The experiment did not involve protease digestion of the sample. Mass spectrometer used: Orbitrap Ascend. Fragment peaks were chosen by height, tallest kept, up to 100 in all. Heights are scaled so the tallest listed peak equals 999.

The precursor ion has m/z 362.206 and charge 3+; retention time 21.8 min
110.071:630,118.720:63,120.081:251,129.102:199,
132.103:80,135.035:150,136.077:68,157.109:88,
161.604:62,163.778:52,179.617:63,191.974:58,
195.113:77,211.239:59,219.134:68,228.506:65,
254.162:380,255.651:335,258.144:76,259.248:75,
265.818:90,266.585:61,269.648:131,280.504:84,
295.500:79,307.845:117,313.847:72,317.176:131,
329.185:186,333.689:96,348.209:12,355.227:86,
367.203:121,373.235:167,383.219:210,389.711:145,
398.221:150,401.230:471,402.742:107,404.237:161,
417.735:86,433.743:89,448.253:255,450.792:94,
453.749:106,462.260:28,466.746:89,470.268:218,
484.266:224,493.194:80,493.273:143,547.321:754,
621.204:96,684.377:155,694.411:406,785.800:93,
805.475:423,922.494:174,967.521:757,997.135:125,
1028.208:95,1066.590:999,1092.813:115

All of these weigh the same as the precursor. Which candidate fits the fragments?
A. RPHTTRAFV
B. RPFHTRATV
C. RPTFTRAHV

It's B: RPFHTRATV. Per candidate, the matched b and y ions number 3 for A, 10 for B and 3 for C.

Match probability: 0.99
Labelled peaks: 110.07 is H immonium, 120.08 is F immonium, 219.13 is y2+, 254.16 is b2+, 269.65 is b4++, 333.69 is y6-H2O++, 373.24 is a3+, 383.22 is b3-H2O+, 389.71 is b6-NH3++, 398.22 is b6++, 401.23 is b3+, 433.74 is b7++, 484.27 is b8++, 547.32 is y5+, 684.38 is y6+, 967.52 is b8+